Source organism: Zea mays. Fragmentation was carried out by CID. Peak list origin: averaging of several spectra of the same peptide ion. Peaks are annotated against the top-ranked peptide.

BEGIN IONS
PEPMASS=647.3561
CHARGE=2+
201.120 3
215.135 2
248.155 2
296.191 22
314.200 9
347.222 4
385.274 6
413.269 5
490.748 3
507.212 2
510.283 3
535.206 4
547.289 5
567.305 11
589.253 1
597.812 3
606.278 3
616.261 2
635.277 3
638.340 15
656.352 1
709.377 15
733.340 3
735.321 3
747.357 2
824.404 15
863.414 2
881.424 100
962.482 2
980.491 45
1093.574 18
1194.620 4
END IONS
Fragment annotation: 201.120 b2+, 215.135 internal TL, 248.155 y2+, 296.191 b3-H2O+, 314.200 b3+, 347.222 y3+, 385.274 a4+, 413.269 b4+, 490.748 y10++, 510.283 y4+, 547.289 y11++, 567.305 y5+, 597.812 y12++, 638.340 y6+, 656.352 b7+, 709.377 y7+, 824.404 y8+, 863.414 y9-H2O+, 881.424 y9+, 962.482 y10-H2O+, 980.491 y10+, 1093.574 y11+, 1194.620 y12+
Possible sequences:
1) VTLVGDAAGYVTK: near certain, 99%
PTMs: none
Theoretical neutral mass: 1292.6976 Da